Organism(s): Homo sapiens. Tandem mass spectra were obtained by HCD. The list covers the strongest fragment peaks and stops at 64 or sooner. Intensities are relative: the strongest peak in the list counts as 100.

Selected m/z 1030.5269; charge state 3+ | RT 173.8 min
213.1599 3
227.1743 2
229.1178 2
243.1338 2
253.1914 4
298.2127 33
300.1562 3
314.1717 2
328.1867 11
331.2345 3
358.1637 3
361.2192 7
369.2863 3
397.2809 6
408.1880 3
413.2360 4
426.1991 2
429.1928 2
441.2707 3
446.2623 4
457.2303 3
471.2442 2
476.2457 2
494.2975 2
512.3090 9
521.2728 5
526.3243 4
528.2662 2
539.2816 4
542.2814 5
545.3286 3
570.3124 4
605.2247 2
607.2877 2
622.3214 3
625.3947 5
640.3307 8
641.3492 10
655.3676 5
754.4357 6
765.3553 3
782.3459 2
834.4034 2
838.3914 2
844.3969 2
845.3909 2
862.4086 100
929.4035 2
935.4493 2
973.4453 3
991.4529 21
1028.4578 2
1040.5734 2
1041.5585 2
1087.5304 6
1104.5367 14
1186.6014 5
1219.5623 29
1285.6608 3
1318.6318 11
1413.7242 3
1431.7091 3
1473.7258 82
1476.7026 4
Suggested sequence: (ac)-YNEASSHKYVPRAILVDLEPGTMDSVR
Certainty: 90%
Formula: C135H213N37O44S
Calculated mass: 3088.5288 Da
Error: +9.7 ppm
Bonds covered: 9 of 26
From protein: Tubulin beta-3 chain (TUBB3, Q13509)
Explained peaks: 361.2192 y3, 476.2457 y4, 607.2877 y5, 765.3553 y7, 862.4086 y8, 991.4529 y9, 1104.5367 y10, 1219.5623 y11, 1431.7091 y13, 844.3969 y8-H2O, 973.4453 y9-H2O, 213.1599 int(LV), 227.1743 int(IL), 229.1178 int(DL), 243.1338 int(LE), 298.2127 int(AIL), 328.1867 int(LVD), 358.1637 int(DLE), 397.2809 int(AILV), 441.2707 int(ILVD), 457.2303 int(VDLE)